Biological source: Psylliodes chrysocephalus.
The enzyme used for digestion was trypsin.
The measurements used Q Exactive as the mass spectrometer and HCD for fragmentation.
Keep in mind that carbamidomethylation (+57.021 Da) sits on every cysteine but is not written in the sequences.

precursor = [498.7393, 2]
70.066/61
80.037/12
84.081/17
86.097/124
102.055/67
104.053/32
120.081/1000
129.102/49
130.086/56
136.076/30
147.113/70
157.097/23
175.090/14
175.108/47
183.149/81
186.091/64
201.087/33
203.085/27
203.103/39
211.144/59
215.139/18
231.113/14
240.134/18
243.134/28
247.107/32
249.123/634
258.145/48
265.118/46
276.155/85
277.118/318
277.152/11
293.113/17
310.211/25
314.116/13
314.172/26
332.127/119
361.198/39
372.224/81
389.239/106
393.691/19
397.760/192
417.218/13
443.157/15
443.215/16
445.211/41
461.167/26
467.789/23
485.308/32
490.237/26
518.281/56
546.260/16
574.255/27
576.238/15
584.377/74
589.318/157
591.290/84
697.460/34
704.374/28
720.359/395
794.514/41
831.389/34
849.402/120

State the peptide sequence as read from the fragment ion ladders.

Precursor m/z = 498.7393, charge = 2+, neutral mass = 995.464 Da.

For the y series, read from the C-terminus and start from water plus a proton (19.018):
y1 147.113: +128.095 = K
y2 276.155: +129.042 = E
y3 389.239: +113.084 = L/I
y4 518.281: +129.042 = E
y5 589.318: +71.037 = A
y6 720.359: +131.041 = M
y7 849.402: +129.043 = E
The whole peptide (MH+) lies 147.07 above the last y ion, matching F

The matched peptide reads FEMAELEK and has a calculated mass of 995.463 Da. Telling L from I takes more than these masses.

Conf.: 99%
Annotation: 84.081 -> imm K-NH3 | 86.097 -> imm L/I | 102.055 -> imm E | 104.053 -> imm M | 120.081 -> imm F | 129.102 -> y_1-H2O | 130.086 -> y_1-NH3 | 147.113 -> y_1 | 175.090 -> int. MA-CO | 201.087 -> int. AE | 203.085 -> int. MA | 215.139 -> int. EL-CO | 243.134 -> int. EL | 249.123 -> a_2 | 258.145 -> y_2-H2O | 276.155 -> y_2 | 277.118 -> b_2 | 314.116 -> int. EMA-H2O | 314.172 -> int. AEL | 332.127 -> int. EMA | 389.239 -> y_3 | 443.215 -> int. AELE | 445.211 -> int. MAEL | 461.167 -> int. EMAE | 518.281 -> y_4 | 589.318 -> y_5 | 720.359 -> y_6 | 831.389 -> y_7-H2O | 849.402 -> y_7